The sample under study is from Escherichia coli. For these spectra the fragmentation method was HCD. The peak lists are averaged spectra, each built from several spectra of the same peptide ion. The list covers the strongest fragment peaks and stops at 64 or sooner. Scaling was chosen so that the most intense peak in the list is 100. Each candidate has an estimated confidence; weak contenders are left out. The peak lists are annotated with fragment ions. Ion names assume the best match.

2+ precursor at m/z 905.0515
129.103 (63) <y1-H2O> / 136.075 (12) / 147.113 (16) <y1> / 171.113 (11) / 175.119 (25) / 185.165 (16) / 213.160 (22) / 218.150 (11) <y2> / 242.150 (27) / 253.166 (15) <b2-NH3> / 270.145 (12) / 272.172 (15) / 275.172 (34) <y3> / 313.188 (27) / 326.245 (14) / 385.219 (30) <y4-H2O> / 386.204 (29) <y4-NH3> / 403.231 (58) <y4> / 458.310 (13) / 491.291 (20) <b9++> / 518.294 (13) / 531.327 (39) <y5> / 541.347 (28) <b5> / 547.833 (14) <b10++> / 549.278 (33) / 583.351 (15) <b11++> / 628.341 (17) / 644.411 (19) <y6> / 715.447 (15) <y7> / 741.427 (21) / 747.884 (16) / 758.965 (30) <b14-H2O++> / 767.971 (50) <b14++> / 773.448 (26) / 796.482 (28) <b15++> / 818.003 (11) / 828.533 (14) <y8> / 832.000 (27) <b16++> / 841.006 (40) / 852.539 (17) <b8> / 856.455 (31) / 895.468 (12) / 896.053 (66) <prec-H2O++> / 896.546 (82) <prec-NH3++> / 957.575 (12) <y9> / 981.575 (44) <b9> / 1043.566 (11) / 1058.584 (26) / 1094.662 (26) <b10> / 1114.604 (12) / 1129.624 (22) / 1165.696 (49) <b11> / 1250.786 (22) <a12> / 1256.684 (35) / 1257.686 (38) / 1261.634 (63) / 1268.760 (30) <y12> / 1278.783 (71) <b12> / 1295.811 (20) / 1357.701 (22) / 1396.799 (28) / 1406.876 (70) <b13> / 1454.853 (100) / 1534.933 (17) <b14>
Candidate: IRASLPTIELALKQGAK
How sure: 0.99
Other possibilities: nothing close
Modifications: none
Share of listed intensity explained: 57%
Backbone bonds with an ion: 10 of 16
Protein's organism: Escherichia coli